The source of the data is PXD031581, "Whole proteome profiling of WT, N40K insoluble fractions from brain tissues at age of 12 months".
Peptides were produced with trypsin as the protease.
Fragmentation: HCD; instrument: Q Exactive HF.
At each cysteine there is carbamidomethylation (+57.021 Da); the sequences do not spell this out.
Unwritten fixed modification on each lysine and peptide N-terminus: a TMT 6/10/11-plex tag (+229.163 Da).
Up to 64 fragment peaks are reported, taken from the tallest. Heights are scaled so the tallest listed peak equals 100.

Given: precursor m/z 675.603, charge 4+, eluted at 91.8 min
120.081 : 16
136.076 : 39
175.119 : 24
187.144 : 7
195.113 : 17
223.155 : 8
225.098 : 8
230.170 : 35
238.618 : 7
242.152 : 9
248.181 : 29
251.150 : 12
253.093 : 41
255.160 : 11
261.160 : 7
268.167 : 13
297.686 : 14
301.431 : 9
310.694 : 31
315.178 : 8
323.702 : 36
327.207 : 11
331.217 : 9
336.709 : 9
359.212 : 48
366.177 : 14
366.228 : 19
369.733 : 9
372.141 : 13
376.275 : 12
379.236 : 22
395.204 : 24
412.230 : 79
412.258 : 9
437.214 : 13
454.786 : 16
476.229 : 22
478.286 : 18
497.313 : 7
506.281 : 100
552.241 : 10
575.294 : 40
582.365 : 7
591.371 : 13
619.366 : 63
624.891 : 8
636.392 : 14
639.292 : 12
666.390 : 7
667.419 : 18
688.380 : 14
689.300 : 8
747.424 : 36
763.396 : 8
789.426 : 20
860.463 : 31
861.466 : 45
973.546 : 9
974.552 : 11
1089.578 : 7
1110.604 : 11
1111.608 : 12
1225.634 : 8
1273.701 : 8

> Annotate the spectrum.
175.119 [y(1) +R]; 476.229 [y(4) +PGM[+15.9949]]; 238.618 [y(4)^2]; 639.292 [y(5) +Y]; 359.212 [b(1) +E]; 506.281 [b(2) +F]; 619.366 [b(3) +L]; 747.424 [b(4) +Q]; 861.466 [b(5) +N]; 974.552 [b(6) +L]; 1089.578 [b(7) +D]; 1273.701 [b(9) +AL]; 763.396 [b(11)^2 +HD]; 315.178 [y(3)-64]; 412.230 [y(4)-64]; 575.294 [y(5)-64]; 688.380 [y(6)-64]; 789.426 [y(7)-64]; 860.463 [y(8)-64]; 973.546 [y(9)-64]; 1110.604 [y(10)-64]; 1225.634 [y(11)-64]; 331.217 [a(1)]; 478.286 [a(2)]; 591.371 [a(3)]; 366.177 [int LHD]; 437.214 [int DALH]; 120.081 [imm(F)]; 136.076 [imm(Y)]; 230.170 [cleaved tag]; 1111.608 [y(10)-64 iso1]

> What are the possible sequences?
{"EFLQNLDALHDHLATIYPGM[+15.9949]R": "almost certain, 99%"}

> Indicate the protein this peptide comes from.
Guanylate cyclase soluble subunit beta-1 (Gucy1b1, O54865), residues 96 to 116.